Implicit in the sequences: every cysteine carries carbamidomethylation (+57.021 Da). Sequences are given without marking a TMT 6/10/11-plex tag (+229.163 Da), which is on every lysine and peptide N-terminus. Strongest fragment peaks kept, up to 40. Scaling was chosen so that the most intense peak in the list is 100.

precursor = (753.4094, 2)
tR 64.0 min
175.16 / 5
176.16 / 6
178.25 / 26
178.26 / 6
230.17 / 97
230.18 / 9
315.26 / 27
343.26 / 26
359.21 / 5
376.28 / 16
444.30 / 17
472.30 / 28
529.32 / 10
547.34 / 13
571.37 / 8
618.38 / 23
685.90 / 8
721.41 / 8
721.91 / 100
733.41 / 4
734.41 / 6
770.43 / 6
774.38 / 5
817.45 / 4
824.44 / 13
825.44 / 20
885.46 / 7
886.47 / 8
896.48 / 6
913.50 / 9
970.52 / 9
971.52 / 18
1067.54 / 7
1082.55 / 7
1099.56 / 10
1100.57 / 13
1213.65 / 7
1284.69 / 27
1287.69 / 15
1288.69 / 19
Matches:
1) IEGPM(ox)DAGNK 0.99
Mods: oxidation on M5
Organism: Desulfitobacterium hafniense
Precursor neutral mass: 1504.804 Da
Fragment assignments: whole tag at 230.17 | a_1 at 315.26 | b_1 at 343.26 | y_1 at 376.28 | a_2 at 444.30 | b_2 at 472.30 | b_3 at 529.32 | y_3 at 547.34 | y_4 at 618.38 | precursor-CH4SO++ at 721.41 | y_5 at 733.41 | b_6-CH4SO at 824.44 | y_7-CH4SO at 913.50 | y_8-CH4SO at 970.52 | y_9-CH4SO at 1099.56 | y_9-CH4SO M+1 at 1100.57

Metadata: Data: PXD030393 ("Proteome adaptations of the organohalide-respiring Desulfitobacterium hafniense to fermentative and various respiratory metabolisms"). The sample was sourced from Desulfitobacterium hafniense DCB-2. Sample conditions: strain: DCB-2; material: cells; extract: OFF-Gel peptide fraction; fraction: 01. The sample was digested using trypsin. Data were collected with HCD fragmentation on Orbitrap Fusion Lumos.